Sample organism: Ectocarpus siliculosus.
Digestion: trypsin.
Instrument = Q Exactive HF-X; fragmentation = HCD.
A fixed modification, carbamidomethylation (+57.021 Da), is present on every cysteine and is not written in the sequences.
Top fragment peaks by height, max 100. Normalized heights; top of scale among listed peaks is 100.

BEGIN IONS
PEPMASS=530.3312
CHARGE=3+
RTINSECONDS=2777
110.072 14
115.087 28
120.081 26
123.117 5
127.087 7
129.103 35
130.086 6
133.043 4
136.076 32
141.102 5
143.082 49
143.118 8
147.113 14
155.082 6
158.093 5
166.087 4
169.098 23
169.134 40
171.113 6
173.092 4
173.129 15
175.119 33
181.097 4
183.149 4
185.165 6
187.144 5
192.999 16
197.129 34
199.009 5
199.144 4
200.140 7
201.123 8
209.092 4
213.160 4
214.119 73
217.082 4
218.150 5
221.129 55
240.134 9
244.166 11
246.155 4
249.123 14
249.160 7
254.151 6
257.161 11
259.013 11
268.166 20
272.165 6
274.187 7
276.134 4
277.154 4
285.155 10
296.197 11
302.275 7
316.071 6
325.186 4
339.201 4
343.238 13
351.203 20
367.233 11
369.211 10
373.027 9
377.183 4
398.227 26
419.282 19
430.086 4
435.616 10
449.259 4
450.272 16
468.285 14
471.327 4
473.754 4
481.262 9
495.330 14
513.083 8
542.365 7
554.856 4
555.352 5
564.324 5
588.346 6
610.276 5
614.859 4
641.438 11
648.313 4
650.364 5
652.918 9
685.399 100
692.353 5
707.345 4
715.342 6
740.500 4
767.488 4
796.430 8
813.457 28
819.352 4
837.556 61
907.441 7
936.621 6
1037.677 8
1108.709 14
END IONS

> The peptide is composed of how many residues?
Number of residues: 17.

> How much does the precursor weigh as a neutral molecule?
From (m/z − 1.00728) × 3 we get 1587.972 Da.

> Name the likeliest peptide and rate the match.
AAAAPVATVPVVAKPVK
How sure: 99%
Competing matches: none close

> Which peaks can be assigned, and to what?
  147.113 y1
  343.238 y3
  471.327 y4
  542.365 y5
  641.438 y6
  740.500 y7
  837.556 y8
  419.282 y8^2
  936.621 y9
  1037.677 y10
  1108.709 y11
  554.856 y11^2
  652.918 y13^2
  143.082 b2
  214.119 b3
  285.155 b4
  129.103 y1-H2O
  130.086 y1-NH3
  115.087 a2
  257.161 a4
  240.134 int. AAP
  268.166 int. APV
  296.197 int. VPV
  339.201 int. AAPV
  367.233 int. PVVA
  369.211 int. PVAT
  468.285 int. PVATV
  495.330 int. PVVAK
Likely co-fragmented peptide: TFQPSNLVR, 2+, precursor 531.29. Ions: y1 175.119, b2 249.123, y2 274.187, b3 377.183, y5 588.346, y6 685.399, y7 813.457